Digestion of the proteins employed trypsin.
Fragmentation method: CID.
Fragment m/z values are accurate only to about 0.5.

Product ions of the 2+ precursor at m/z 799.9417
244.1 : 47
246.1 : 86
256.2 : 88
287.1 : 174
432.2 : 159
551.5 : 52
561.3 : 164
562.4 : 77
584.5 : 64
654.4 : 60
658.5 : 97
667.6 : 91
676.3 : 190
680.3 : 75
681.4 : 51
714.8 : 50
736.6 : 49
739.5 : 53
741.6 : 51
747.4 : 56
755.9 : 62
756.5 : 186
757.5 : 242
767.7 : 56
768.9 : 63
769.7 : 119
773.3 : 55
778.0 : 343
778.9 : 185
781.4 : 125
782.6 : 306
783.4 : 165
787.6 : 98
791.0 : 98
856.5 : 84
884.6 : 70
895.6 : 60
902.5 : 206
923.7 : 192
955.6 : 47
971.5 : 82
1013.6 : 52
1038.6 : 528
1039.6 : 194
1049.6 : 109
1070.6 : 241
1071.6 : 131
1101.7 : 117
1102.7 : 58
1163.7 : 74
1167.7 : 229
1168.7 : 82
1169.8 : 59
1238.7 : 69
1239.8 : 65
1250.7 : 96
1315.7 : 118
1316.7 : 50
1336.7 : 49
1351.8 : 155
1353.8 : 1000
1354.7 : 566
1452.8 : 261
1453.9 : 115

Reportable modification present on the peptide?
Affirmative: carbamidomethylation on the N-terminus.

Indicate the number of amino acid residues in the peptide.
The peptide has 14 residues.

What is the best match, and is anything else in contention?
  [Carbamidomethyl]-IIVDRLGVDEADVK [very likely]

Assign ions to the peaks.
y2 +VK: 246.1
y4 +AD: 432.2
y5 +E: 561.3
y6 +D: 676.3
y10: 1101.7
y10(2+): 551.5
y12 +VD: 1315.7
y13(2+) +I: 714.8
b5: 654.4
b6 +L: 767.7
b8 +GV: 923.7
b9 +D: 1038.6
b10 +E: 1167.7
b10(2+): 584.5
b11 +A: 1238.7
b12 +D: 1353.8
b13 +V: 1452.8
b12-NH3: 1336.7
a2: 256.2
a6: 739.5
a8: 895.6
y12(2+) or y6-H2O: 658.5
p-H2O(2+): 791.0
y5 M+1: 562.4
b9 M+1: 1039.6
y10 M+1: 1102.7
b10 M+1: 1168.7
b11 M+1: 1239.8
y12 M+1: 1316.7
b12 M+1: 1354.7
b13 M+1: 1453.9

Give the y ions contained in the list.
y2, y4, y5, y6, y10, y12 and y13.

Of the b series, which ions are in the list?
b5, b6, b8, b9, b10, b11, b12 and b13.

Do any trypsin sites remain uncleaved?
Cleavage did not occur after R5; the total is 1.